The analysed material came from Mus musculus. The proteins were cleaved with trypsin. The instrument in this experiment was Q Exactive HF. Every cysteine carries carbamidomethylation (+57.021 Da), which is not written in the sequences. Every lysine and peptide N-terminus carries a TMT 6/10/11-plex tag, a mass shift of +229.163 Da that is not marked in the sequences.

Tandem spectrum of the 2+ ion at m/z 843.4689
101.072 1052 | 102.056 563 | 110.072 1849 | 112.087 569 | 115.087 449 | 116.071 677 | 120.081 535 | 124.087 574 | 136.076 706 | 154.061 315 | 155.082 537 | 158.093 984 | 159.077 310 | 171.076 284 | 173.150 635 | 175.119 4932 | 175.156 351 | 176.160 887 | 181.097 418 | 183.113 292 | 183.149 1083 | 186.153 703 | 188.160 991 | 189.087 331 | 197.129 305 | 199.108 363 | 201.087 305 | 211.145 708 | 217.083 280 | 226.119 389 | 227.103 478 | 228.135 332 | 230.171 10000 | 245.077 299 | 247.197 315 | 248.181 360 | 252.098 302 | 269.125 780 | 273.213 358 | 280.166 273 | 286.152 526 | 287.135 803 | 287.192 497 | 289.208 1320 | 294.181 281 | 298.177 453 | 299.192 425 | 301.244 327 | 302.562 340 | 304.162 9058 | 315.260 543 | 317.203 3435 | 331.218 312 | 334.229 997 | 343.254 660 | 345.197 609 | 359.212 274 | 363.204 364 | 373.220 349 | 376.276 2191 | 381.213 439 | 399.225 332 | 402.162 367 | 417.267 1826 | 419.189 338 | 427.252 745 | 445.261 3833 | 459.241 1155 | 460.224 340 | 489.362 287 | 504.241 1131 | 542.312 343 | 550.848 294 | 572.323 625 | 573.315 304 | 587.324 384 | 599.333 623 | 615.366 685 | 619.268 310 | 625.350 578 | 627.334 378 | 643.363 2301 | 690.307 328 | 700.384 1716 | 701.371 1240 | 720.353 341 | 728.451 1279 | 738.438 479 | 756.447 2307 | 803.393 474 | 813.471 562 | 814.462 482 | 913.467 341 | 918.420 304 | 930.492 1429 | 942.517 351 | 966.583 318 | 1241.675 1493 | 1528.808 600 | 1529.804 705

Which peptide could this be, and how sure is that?
SQPTLPISTIDER
Posterior probability: 0.99

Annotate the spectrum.
* 175.119 = y(1)
* 304.162 = y(2)
* 419.189 = y(3)
* 720.353 = y(6)
* 930.492 = y(8)
* 1241.675 = y(11)
* 317.203 = b(1)
* 445.261 = b(2)
* 542.312 = b(3)
* 643.363 = b(4)
* 756.447 = b(5)
* 966.583 = b(7)
* 158.093 = y(1)-NH3
* 286.152 = y(2)-H2O
* 287.135 = y(2)-NH3
* 402.162 = y(3)-NH3
* 913.467 = y(8)-NH3
* 427.252 = b(2)-H2O
* 625.350 = b(4)-H2O
* 738.438 = b(5)-H2O
* 289.208 = a(1)
* 417.267 = a(2)
* 615.366 = a(4)
* 728.451 = a(5)
* 171.076 = internal ST-H2O
* 181.097 = internal PT-H2O
* 183.149 = internal LP-CO
* 189.087 = internal ST
* 199.108 = internal PT
* 211.145 = internal LP
* 217.083 = internal DE-CO
* 226.119 = internal QP
* 245.077 = internal DE
* 280.166 = internal PIS-H2O
* 298.177 = internal PIS
* 399.225 = internal PIST
* 627.334 = internal PISTID
* 101.072 = Imm-Q
* 102.056 = Imm-E
* 112.087 = Imm-R-NH3
* 230.171 = tag ion
Likely co-fragmented peptide: NDLQLQVQAEQDNLADAEER/3 at m/z 843.42, with b(2) 459.241, y(4) 504.241, b(3) 572.323, y(5) 619.268, y(6) 690.307, b(4) 700.384, y(7) 803.393, b(5) 813.471